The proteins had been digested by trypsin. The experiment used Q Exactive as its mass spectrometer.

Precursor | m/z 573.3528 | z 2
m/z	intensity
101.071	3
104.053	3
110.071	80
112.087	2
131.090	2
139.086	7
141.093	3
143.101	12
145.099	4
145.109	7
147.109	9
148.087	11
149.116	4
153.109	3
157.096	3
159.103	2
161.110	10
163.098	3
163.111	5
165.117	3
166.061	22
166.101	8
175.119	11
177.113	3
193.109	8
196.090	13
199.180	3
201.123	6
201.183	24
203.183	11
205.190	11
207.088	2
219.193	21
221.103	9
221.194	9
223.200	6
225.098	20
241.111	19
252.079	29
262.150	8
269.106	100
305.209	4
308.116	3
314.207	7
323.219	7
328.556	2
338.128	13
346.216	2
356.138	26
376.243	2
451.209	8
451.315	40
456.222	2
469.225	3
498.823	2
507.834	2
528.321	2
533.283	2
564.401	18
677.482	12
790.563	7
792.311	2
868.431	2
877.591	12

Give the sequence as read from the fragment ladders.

The neutral mass of the precursor (m/z 573.3528, 2+) is 1144.691 Da.

y series, C-terminal end first, starting from the mass of water plus a proton (19.018):
y1 451.315: +432.297 = K(+304.21)
y2 564.401: +113.086 = L/I
y3 677.482: +113.081 = L/I
y4 790.563: +113.081 = L/I
y5 877.591: +87.028 = S
MH+ - last y ion: 268.11 = maybe H + M; order not shown

b series, N-terminal residue first, counted from a proton (1.007):
b2 269.106: +268.099 = maybe H + M; order not shown
b3 356.138: +87.032 = S
b4 469.225: +113.087 = L/I
Gap between the last b ion and the whole peptide (MH+, less water): 658.46 = a gap, left open

From these steps alone: [268.099 Da]SLLLK[+304.2054]. Any L could be I.

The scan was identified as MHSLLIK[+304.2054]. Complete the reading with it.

MH weighs 268.099, for the gap of 268.099.
Calculated mass 1144.695 Da; observed 1144.691 Da.

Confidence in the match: confident
Ions assigned:
* 269.106 = b(2)
* 110.071 = imm. H
* 451.315 = y(1)
* 356.138 = b(3)
* 225.098 = int. HS
* 241.111 = a(2)
* 564.401 = y(2)
* 338.128 = b(3)-18
* 677.482 = y(3)
* 877.591 = y(5)
* 451.209 = b(4)-18
* 790.563 = y(4)
* 314.207 = int. SLL
* 201.123 = int. SL
* 305.209 = cleaved tag
* 104.053 = imm. M
* 469.225 = b(4)
* 207.088 = int. HS-18
* 498.823 = y(6)-18^2+
* 507.834 = y(6)^2+